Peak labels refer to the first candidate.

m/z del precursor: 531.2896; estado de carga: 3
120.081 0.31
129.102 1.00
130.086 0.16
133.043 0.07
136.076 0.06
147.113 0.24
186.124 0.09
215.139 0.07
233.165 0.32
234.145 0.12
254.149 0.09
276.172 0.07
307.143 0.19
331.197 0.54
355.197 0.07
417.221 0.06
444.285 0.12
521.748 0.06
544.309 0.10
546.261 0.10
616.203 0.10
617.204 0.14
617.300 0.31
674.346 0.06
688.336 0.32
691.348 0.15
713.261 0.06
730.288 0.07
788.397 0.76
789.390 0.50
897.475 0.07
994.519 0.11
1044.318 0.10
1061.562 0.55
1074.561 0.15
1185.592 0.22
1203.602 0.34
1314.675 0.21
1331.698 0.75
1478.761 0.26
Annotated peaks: 147.11 y1 | 307.14 y2 | 691.35 y6 | 788.40 y7 | 1074.56 y10 | 1203.60 y11 | 1331.70 y12 | 1478.76 y13 | 129.10 y1-H2O | 130.09 y1-NH3 | 617.30 y5-NH3 | 1185.59 y11-H2O | 1314.68 y12-NH3 | 186.12 b3-H2O++ | 233.17 a2 | 276.17 internal-FK | 120.08 imm. F | 133.04 imm. C(cam)
Best hit: LFKETGKPGEVVC(cam)K [near certain, 99%]
Error: +1.9 ppm
Intensity explained: 62%
Cleavages seen: 8 of 13
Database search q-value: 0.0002
Precursor neutral mass: 1590.847 Da
Order not fixed by the main ion series: T5-K7, G9-V12

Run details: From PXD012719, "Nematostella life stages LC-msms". Biological source: Nematostella vectensis. The digesting enzyme was trypsin. The mass spectrometer was Q Exactive. Fragments with a clear isotope pattern were recalculated as singly charged ions.